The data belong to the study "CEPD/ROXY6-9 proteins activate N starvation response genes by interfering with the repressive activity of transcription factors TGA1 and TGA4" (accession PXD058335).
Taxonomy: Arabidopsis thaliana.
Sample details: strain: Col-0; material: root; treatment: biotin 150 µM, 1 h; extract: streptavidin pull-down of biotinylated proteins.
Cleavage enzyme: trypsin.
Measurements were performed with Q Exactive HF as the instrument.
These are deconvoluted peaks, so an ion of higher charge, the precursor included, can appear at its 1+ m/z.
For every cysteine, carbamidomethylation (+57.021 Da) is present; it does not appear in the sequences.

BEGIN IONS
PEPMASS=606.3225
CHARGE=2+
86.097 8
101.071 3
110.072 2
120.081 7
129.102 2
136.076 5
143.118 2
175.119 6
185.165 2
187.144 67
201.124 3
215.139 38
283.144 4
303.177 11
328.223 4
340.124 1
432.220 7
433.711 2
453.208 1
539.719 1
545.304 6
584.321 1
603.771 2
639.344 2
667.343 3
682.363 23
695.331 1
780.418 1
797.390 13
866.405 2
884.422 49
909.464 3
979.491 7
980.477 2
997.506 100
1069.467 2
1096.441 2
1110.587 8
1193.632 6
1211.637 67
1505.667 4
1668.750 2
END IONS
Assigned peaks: 175.119 (y1 +R), 303.177 (y2 +Q), 432.220 (y3 +E), 545.304 (y4 +I), 682.363 (y5 +H), 797.390 (y6 +D), 884.422 (y7 +S), 997.506 (y8 +L), 1110.587 (y9 +I), 215.139 (b2 +TI), 328.223 (b3 +L), 667.343 (b6 +SDH), 780.418 (b7 +I), 909.464 (b8 +E), 866.405 (y7-H2O), 433.711 (y7-H2O++), 979.491 (y8-H2O), 980.477 (y8-NH3), 187.144 (a2), 639.344 (a6), 1211.637 (precursor), 201.124 (int(LS)), 340.124 (int(SDH)), 453.208 (int(LSDH)), 86.097 (L/I immonium), 101.071 (Q immonium), 110.072 (H immonium)
Match: TILSDHIEQR - very strong, 99%
Modifications: none
Formula: C51H86N16O18
Calculated monoisotopic mass: 1210.6306 Da
Bonds covered: 9 of 9
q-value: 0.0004
Order taken from the database: none